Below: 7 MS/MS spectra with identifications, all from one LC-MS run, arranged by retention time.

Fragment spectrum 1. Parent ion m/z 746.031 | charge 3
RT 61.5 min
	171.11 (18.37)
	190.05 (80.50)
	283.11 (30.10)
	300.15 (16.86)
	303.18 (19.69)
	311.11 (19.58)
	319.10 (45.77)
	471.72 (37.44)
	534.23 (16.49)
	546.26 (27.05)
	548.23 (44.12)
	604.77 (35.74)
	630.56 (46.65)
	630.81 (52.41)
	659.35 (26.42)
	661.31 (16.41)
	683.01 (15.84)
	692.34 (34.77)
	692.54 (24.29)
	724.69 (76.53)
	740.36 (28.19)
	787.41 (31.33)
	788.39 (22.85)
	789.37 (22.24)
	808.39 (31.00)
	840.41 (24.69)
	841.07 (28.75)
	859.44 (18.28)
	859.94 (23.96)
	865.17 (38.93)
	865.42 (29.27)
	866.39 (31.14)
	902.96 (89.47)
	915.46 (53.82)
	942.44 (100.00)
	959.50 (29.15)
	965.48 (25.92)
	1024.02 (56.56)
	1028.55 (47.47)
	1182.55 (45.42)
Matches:
1. [Acetyl]-M[Oxidation]EISSHQSHLLQQLNEQR, probability 99%
Peak annotations: 190.05 (b1), 303.18 (y2), 319.10 (b2), 546.26 (y4), 548.23 (b9++), 604.77 (b10++), 659.35 (y5), 661.31 (b11++), 683.01 (y17+++), 740.36 (p-NH3+++), 787.41 (y6), 789.37 (b13++), 859.44 (y14++), 859.94 (y14++ isotope), 902.96 (y15++), 915.46 (y7), 959.50 (y16++), 1024.02 (y17++), 1028.55 (y8)

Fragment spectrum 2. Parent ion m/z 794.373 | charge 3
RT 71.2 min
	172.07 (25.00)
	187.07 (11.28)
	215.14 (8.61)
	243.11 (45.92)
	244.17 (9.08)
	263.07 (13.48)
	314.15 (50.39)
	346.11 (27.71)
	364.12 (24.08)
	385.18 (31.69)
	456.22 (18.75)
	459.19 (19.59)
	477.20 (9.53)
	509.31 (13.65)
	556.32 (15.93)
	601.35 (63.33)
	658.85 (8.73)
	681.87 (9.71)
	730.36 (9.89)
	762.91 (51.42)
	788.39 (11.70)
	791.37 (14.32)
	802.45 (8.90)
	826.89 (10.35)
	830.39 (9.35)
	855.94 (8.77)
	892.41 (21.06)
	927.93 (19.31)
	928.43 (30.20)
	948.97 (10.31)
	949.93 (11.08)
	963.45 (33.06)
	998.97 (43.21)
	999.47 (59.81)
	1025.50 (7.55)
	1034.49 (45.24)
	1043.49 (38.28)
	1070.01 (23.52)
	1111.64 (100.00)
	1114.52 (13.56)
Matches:
1. [Carbamyl]-GAAAAAAAMASETSGHQGYQGFRK, probability 90%
Peak annotations: 172.07 (b2), 243.11 (b3), 314.15 (b4), 385.18 (b5), 456.22 (b6), 791.37 (y14++), 826.89 (y15++), 892.41 (y16++), 927.93 (y17++), 928.43 (y17++ isotope), 963.45 (y18++), 998.97 (y19++), 999.47 (y19++ isotope), 1034.49 (y20++), 1070.01 (y21++)

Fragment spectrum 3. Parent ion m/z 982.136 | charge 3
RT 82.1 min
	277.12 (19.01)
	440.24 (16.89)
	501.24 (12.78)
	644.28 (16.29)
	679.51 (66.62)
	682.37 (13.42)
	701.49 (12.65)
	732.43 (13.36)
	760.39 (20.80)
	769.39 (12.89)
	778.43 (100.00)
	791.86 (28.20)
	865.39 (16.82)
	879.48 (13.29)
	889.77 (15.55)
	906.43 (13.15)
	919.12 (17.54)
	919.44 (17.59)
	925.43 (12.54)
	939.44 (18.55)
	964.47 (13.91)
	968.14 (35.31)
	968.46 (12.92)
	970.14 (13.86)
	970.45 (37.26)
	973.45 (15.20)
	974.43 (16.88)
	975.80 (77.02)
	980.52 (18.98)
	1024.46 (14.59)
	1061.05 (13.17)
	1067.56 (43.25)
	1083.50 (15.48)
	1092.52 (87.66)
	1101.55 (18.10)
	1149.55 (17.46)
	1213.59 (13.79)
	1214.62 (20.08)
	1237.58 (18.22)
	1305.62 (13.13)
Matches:
1. EFLEQLPKDDHDDFFSTTPLQHQR selected as M+1, probability 90%
Peak annotations: 277.12 (b2), 440.24 (y3), 501.24 (b4-H2O), 760.39 (b6), 778.43 (y6), 791.86 (b13++), 865.39 (b14++), 879.48 (y7), 889.77 (y22+++), 973.45 (b16-H2O++), 975.80 (p-H2O+++), 980.52 (y8), 1024.46 (b17-NH3++), 1067.56 (y9), 1083.50 (b18++), 1092.52 (y18++), 1214.62 (y10)

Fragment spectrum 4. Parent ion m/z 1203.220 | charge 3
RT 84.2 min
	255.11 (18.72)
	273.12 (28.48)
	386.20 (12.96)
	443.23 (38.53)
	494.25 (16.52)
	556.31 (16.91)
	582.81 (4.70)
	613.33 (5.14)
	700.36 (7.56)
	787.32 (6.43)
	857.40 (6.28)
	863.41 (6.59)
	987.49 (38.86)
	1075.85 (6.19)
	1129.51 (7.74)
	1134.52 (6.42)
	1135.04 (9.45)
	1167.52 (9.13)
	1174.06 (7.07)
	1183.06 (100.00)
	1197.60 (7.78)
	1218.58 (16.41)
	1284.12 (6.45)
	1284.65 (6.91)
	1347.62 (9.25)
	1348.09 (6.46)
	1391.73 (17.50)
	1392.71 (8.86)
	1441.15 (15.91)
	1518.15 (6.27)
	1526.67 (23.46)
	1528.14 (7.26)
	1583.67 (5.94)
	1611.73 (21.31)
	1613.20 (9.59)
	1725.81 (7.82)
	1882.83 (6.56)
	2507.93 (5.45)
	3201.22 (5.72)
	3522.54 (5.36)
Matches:
1. [Carbamyl]-ASALGLGDGEEEAPPSRSDPDGGDSPLPASGGPLTC[Carbamidomethyl]K, probability 90%
Peak annotations: 255.11 (b3-H2O), 273.12 (b3), 386.20 (b4), 443.23 (b5), 494.25 (y10++), 556.31 (b6), 613.33 (b7), 700.36 (y14++), 863.41 (y18++), 987.49 (y10), 1134.52 (y23++), 1174.06 (y24-H2O++), 1183.06 (y24++), 1218.58 (y25++), 1284.65 (y13), 1347.62 (y27++), 1518.15 (y31-NH3++), 1526.67 (y31++), 1611.73 (y33++), 1725.81 (y18), 1882.83 (b19)

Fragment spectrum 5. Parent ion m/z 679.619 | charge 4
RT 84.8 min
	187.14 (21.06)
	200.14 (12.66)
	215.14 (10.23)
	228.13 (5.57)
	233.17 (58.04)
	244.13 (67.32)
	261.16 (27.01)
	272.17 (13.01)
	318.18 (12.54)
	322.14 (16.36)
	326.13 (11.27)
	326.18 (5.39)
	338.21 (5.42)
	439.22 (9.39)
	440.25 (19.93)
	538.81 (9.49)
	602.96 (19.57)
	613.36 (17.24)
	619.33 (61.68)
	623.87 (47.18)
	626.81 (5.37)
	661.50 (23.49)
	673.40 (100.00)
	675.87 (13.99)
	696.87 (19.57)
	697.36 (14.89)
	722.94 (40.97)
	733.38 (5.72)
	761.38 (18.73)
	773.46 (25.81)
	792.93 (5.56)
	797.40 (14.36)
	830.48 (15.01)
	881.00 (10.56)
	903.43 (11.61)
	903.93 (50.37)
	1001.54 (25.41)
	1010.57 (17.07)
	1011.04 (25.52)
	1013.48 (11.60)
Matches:
1. FIGYTLGSDTNTVVGLPRPIHESIK selected as M+1, probability 90%
Peak annotations: 187.14 (int TL-CO), 215.14 (int TL), 233.17 (a2), 261.16 (b2), 318.18 (b3), 322.14 (int GYT), 538.81 (y9++), 623.87 (y11++), 673.40 (y12++), 722.94 (y13++), 773.46 (y14++), 830.48 (y15++), 881.00 (y16++), 1001.54 (y19-H2O++)

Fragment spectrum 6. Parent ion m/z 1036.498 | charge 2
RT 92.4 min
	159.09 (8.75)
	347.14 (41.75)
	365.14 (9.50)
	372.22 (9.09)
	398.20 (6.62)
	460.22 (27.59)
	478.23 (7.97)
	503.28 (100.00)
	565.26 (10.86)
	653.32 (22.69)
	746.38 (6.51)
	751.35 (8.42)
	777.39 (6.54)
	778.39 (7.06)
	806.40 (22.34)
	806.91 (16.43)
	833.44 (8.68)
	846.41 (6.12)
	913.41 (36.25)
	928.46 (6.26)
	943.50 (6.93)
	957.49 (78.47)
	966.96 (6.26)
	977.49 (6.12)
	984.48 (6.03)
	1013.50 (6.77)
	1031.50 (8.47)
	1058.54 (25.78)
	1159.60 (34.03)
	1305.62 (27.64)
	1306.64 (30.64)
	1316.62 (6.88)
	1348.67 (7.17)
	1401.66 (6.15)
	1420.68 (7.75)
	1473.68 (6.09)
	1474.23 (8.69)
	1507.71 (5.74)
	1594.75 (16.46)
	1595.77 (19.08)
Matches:
1. [Carbamyl]-SFSLSSNFTTPEEVPTGTK, probability 99%
Peak annotations: 347.14 (b3-H2O), 365.14 (b3), 460.22 (b4-H2O), 478.23 (b4), 503.28 (y5), 565.26 (b5), 653.32 (int PEEVPT), 913.41 (b8), 957.49 (y9), 1058.54 (y10), 1159.60 (y11), 1306.64 (y12), 1420.68 (y13), 1507.71 (y14), 1594.75 (y15)

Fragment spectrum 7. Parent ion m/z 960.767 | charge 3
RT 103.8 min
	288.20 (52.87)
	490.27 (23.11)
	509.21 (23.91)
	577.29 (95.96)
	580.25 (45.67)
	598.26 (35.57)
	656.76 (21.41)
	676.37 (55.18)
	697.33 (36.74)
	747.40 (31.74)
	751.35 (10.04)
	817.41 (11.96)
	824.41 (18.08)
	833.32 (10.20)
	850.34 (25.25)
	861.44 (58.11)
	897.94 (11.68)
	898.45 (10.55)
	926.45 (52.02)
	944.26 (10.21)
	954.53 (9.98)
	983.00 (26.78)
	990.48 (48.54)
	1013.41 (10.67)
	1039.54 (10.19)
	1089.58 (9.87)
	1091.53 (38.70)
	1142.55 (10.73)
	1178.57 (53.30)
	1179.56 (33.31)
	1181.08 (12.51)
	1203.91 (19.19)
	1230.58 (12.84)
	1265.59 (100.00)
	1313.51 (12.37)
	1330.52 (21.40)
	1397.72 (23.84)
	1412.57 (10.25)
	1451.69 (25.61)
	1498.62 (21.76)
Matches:
1. MDLDNNFYSTEVSVSSTENAVSSDLR, probability 99%
Peak annotations: 288.20 (y2), 490.27 (y4), 577.29 (y5), 676.37 (y6), 747.40 (y7), 833.32 (b7-NH3), 850.34 (b7), 861.44 (y8), 990.48 (y9), 1013.41 (b8), 1091.53 (y10), 1178.57 (y11), 1265.59 (y12), 1313.51 (b11-NH3), 1330.52 (b11), 1412.57 (b12-NH3), 1451.69 (y14), 1498.62 (b13-H2O)

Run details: Species sampled: Homo sapiens. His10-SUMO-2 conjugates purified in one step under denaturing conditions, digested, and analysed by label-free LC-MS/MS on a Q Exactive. Conditions of this sample: strain: U2OS; treatment: hydroxyurea; time: 24 h; extract: His10-SUMO-2 conjugate purification (denaturing). Proteins were subjected to digestion with trypsin. Peptides were fragmented with HCD.